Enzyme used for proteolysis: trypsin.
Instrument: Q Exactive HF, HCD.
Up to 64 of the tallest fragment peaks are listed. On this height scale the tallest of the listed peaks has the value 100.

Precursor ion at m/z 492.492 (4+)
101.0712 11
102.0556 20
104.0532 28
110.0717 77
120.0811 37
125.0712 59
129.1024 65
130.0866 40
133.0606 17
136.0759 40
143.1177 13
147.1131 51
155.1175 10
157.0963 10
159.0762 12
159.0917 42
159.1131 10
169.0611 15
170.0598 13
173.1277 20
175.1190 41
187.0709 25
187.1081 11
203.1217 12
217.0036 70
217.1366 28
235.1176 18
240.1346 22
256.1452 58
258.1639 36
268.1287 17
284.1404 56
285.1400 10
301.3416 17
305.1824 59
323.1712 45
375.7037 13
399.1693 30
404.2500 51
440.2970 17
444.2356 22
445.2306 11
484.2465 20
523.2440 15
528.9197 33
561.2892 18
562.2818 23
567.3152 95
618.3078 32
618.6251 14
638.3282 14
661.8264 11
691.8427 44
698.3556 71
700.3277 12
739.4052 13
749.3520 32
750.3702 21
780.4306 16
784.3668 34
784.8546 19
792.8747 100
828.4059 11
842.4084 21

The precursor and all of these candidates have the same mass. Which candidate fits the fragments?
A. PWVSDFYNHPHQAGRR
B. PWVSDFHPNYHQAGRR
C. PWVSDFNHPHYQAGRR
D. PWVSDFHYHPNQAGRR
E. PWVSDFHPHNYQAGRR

C
Ion matches (b and y): 9 for A, 10 for B, 12 for C, 9 for D and 10 for E.

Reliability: 99%
Fragment assignments: 101.0712 is imm(Q), 110.0717 is imm(H), 120.0811 is imm(F), 130.0866 is y3+++, 136.0759 is imm(Y), 159.0917 is imm(W), 175.1190 is y1, 256.1452 is a2, 284.1404 is b2, 375.7037 is y6++, 444.2356 is y7++, 484.2465 is y8-NH3++, 528.9197 is y13+++, 561.2892 is y9++, 618.3078 is y10++, 691.8427 is y11++, 749.3520 is y12++, 784.3668 is y13-NH3++, 792.8747 is y13++, 842.4084 is y14++